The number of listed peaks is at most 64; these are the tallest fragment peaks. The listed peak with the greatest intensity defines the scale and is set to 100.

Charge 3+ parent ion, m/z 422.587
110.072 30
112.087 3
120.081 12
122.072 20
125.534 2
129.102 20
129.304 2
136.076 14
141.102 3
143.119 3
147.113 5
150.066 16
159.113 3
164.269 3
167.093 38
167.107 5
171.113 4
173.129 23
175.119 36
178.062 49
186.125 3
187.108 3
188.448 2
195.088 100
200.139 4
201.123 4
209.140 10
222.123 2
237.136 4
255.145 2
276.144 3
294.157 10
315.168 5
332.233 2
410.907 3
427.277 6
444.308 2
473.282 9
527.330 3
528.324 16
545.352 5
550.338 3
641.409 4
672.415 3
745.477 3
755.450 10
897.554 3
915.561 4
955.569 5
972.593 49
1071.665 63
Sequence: GHVSLNLTLRR [99%]
Elemental formula: C54H96N20O15
Explained intensity: 68%
Cleavages seen: 5 of 10
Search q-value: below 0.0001
Neutral mass: 1264.739 Da
Residues the ladder does not order: G1-H2, S4-L7, L9-R10
Peak annotations:
m/z 175.119: y1
m/z 444.308: y3
m/z 545.352: y4
m/z 972.593: y8
m/z 1071.665: y9
m/z 195.088: b2
m/z 294.157: b3
m/z 427.277: y3-17
m/z 528.324: y4-17
m/z 641.409: y5-17
m/z 755.450: y6-17
m/z 955.569: y8-17
m/z 527.330: y9-18^2+
m/z 276.144: b3-18
m/z 167.093: a2
m/z 159.113: internal VS-28
m/z 173.129: internal SL-28
m/z 187.108: internal VS
m/z 201.123: internal SL
m/z 209.140: internal HV-28
m/z 237.136: internal HV
m/z 315.168: internal SLN
m/z 110.072: imm. H
m/z 112.087: imm. R-17

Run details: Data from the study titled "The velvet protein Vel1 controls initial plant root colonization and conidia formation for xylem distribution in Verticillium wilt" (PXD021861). Organism of origin: Verticillium dahliae JR2. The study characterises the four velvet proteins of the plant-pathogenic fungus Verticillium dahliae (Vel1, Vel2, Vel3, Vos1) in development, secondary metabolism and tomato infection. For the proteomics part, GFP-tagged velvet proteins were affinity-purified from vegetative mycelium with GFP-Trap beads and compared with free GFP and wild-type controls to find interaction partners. The sample: strain: JR2; material: mycelium; medium: potato dextrose medium; time: 72 h growth; extract: GFP-Trap affinity pull-down. Peptides were produced with trypsin as the protease. The mass spectrometer used for acquisition was Q Exactive HF. Peaks come from MaxQuant's processed lists, in which most multiply charged fragments are given as 1+.